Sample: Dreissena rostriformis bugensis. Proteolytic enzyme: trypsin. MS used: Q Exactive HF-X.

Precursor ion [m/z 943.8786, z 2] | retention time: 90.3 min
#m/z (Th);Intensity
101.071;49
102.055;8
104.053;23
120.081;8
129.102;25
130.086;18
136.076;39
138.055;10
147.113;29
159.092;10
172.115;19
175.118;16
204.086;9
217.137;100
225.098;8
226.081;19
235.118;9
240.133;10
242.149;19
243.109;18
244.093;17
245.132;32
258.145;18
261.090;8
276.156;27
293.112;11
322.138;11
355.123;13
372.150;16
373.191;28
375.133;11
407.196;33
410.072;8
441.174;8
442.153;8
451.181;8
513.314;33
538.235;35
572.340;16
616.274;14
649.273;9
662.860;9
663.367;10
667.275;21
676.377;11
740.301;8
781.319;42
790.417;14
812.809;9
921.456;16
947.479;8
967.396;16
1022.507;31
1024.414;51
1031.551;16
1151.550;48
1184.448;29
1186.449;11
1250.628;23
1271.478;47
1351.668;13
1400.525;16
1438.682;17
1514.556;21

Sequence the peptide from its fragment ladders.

Neutral mass 1885.743 Da (precursor m/z 943.8786, 2+).

The y series goes from the C-terminus, and its starting value is water plus a proton (19.018):
y1 147.113: +128.095 = K
y2 276.156: +129.043 = E
y3 407.196: +131.040 = M
y4 538.235: +131.039 = M
y5 667.275: +129.040 = E
y6 781.319: +114.044 = N
y7 967.396: +186.077 = W
y8 1024.414: +57.018 = G
y9 1184.448: +160.034 = C(+57.02)
y10 1271.478: +87.030 = S
y11 1400.525: +129.047 = E
y12 1514.556: +114.031 = N
Mass difference, last y ion to MH+: 372.19 = a gap, not read here

Beginning at a proton (1.007), read the b ions from the N-terminus:
b2 245.132: +244.125 = possibly F + P, or L/I + M
b3 373.191: +128.059 = Q
b5 616.274: +243.083 = possibly D + Q, or E + N, or G + W

Reading, N- to C-terminus: [244.125]QNESC(cam)GWNEMMEK (unresolved stretches are given as masses).

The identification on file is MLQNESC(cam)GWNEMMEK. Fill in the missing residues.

244.125 Da is ML, whose residues add up to 244.125.
The whole peptide comes to 1885.747 Da, against 1885.743 measured.

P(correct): 0.99
Annotated peaks: 147.113 [y1]; 276.156 [y2]; 407.196 [y3]; 538.235 [y4]; 667.275 [y5]; 781.319 [y6]; 967.396 [y7]; 1024.414 [y8]; 1184.448 [y9]; 1271.478 [y10]; 1400.525 [y11]; 1514.556 [y12]; 245.132 [b2]; 373.191 [b3]; 616.274 [b5]; 129.102 [y1-H2O]; 130.086 [y1-NH3]; 258.145 [y2-H2O]; 649.273 [y5-H2O]; 812.809 [y13-H2O++]; 217.137 [a2]; 226.081 [NE-H2O internal]; 242.149 [LQ internal]; 243.109 [QN internal]; 244.093 [NE internal]; 261.090 [EM internal]; 372.150 [QNE internal]; 375.133 [NEM internal]; 101.071 [immonium Q]; 102.055 [immonium E]; 104.053 [immonium M]; 159.092 [immonium W]